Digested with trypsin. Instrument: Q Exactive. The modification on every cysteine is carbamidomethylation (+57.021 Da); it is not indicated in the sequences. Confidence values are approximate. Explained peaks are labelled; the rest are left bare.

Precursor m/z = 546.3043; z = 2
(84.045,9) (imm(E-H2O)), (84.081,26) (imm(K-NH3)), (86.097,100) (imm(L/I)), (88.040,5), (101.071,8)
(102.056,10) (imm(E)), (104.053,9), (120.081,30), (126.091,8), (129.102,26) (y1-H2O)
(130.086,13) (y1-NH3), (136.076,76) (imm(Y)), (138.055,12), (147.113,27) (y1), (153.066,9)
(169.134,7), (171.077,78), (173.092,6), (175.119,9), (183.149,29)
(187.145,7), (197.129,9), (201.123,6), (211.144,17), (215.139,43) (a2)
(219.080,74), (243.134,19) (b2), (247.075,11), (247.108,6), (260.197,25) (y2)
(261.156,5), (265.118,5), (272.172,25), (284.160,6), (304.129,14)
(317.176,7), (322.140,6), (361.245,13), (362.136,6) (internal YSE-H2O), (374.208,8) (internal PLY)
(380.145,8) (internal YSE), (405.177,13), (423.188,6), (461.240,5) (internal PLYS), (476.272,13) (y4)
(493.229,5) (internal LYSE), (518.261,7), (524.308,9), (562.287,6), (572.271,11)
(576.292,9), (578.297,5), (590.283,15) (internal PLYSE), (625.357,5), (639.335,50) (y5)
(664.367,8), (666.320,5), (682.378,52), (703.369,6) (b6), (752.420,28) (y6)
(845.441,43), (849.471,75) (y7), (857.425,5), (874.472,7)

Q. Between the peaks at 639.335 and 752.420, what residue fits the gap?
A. The gap amounts to 113.085; the matching residue is leucine or isoleucine (L/I) at residue mass 113.084.

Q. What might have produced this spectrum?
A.
#1 IEPLYSEIK [99%]